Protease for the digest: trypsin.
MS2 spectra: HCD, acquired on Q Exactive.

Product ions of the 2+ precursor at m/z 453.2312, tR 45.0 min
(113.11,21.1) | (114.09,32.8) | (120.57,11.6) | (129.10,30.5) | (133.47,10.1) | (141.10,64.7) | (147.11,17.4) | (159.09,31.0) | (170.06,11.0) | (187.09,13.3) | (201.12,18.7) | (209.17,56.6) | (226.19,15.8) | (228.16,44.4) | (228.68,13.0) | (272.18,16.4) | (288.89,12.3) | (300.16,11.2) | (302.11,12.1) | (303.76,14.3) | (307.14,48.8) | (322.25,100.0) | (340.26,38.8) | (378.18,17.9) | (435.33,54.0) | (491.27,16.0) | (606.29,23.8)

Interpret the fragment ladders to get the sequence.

The neutral mass of the precursor (m/z 453.2312, 2+) is 904.448 Da.

y series, C-terminal end first, starting from the mass of water plus a proton (19.018):
y1 147.11: +128.09 = K
y2 307.14: +160.03 = C(+57.02)
y3 378.18: +71.04 = A
y4 491.27: +113.09 = L/I
y5 606.29: +115.02 = D
The gap from the last y ion to the whole peptide (MH+) is 299.17, which corresponds to tentatively L/I + W, order unknown

That gives <299.17>DLAC[Carbamidomethyl]K; these steps do not settle the rest. L stands for leucine or isoleucine, which have the same mass.

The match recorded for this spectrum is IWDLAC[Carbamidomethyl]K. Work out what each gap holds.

299.17: IW, 299.163 by calculation
Total: 904.448 Da calculated, 904.448 Da from the precursor.

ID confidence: 0.99
Peak annotations:
y1 147.11
y2 307.14
y3 378.18
y4 491.27
y5 606.29
y1-H2O 129.10
a2 272.18
int. DLA 300.16
W immonium 159.09